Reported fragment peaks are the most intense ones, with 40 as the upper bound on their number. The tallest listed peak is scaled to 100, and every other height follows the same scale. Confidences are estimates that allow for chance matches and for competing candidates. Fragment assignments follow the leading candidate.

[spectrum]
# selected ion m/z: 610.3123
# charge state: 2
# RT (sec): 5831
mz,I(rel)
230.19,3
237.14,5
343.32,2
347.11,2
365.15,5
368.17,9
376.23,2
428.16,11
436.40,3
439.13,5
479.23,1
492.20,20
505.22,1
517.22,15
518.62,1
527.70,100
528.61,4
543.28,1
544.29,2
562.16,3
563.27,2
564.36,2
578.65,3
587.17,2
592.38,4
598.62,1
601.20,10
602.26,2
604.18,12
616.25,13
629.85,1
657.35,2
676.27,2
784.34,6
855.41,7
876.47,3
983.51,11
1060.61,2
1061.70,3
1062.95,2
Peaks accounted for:
ion	m/z
y2	237.14
y3	365.15
b3	517.22
precursor-H2O 2+	601.20
y6	604.18
b4	616.25
b6	784.34
b7	855.41
b8	983.51
Assignment: (+229.16)-GDDVPAAQAF
Certainty: 0.99
Mods: a TMT 6/10/11-plex tag on the N-terminus
Monoisotopic mass: 1218.6084 Da
Precursor error: +1.4 ppm
Explained intensity: 30%
Bonds covered: 5 of 9
Protein: Acetyl-CoA synthetase (PAPYR_6378, A0ABQ8UIG0)
Protein positions: 747-756
Taxon: Paratrimastix pyriformis
Neutral mass: 1218.610 Da

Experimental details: The sample analysed here came from Paratrimastix pyriformis. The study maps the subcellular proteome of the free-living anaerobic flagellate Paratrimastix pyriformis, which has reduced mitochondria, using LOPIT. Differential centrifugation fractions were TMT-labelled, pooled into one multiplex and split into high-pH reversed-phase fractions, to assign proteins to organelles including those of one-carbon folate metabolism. Recorded for this sample: material: cells; tmt channels: differential centrifugation subcellular fractions (LOPIT). Enzymatic digestion was performed using trypsin. Acquisition details: instrument Orbitrap Fusion, fragmentation CID. MS2 resolution: low (0.5 m/z tolerance).